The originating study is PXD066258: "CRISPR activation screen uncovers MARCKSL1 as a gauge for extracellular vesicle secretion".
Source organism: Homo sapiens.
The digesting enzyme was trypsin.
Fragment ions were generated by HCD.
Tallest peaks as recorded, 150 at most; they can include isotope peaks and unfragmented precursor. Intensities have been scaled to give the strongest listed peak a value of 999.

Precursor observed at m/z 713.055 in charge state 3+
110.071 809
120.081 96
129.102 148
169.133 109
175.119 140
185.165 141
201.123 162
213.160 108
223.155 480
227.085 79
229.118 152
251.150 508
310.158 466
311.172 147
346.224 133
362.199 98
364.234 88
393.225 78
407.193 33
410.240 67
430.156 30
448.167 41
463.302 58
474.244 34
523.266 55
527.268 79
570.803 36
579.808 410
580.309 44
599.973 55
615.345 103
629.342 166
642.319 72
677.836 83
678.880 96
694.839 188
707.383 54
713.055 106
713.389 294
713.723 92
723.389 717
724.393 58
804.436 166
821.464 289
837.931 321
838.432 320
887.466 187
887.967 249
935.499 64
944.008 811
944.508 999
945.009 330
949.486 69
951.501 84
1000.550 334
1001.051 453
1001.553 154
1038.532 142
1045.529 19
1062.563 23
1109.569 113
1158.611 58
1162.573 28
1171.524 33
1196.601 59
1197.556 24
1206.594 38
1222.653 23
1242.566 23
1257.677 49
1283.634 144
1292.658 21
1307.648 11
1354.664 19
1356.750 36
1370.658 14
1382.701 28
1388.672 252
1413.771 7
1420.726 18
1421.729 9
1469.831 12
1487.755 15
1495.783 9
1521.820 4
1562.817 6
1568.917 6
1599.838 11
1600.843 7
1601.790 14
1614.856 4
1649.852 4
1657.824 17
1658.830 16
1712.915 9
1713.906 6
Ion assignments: y1 +R 175.119, y4 +ANN 474.244, y8 949.486, y9 +L 1062.563, y11 +ET 1292.658, y14++ +PER 837.931, y15++ +V 887.466, y16++ +L 944.008, y17++ +L 1000.550, b2 +HL 251.150, b3 +L 364.234, b4 +V 463.302, y14-NH3 1657.824, y16-NH3++ 935.499, b3-H2O 346.224, a2 223.155, parent-NH3+++ 707.383, parent+++ 713.055, internal LV-CO 185.165, internal LV 213.160, imm. H 110.071, imm. F 120.081, y14++ M+1 838.432, y15++ M+1 887.967, y16++ M+1 944.508, y16++ M+2 945.009, y17++ M+1 1001.051, y17++ M+2 1001.553, y14-NH3 M+1 1658.830
Hits:
1. HLLVPERETLFNTLANNR (prob. 0.99)
Chemical formula: C94H153N29O28 | Calculated mass: 2136.1440 Da | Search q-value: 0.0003 | Protein: Nuclear pore complex protein Nup214 (NUP214, P35658) | Measured neutral mass: 2136.143 Da | Order not shown by the fragments: P5-R7, E8-T9, F11-L14, A15-N17